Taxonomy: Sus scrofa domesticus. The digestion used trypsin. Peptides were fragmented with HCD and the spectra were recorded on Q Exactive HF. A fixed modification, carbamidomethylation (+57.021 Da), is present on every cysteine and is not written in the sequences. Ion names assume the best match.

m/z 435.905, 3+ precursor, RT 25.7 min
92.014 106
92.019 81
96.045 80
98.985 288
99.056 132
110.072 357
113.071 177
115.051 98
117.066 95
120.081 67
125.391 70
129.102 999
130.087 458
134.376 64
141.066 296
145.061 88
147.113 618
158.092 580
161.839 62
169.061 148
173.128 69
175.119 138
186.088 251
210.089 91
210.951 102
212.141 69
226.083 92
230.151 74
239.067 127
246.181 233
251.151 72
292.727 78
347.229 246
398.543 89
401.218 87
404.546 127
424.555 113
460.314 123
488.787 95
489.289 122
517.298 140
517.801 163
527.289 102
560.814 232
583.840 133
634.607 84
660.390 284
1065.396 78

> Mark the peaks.
  147.113 y(1)+
  246.181 y(2)+
  347.229 y(3)+
  460.314 y(4)+
  660.390 y(6)+
  488.787 y(9)++
  517.298 y(10)++
  560.814 y(11)++
  186.088 b(2)+
  129.102 y(1)-H2O+
  130.087 y(1)-NH3+
  169.061 b(2)-NH3+
  158.092 a(2)+
  117.066 int. SG-CO
  145.061 int. SG
  212.141 int. TK-H2O
  230.151 int. TK
  517.801 y(10)++ M+1

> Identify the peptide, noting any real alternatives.
NASGSTKAEITVK (0.99)

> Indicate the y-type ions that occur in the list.
y1, y2, y3, y4, y6, y9, y10 and y11.

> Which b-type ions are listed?
b2.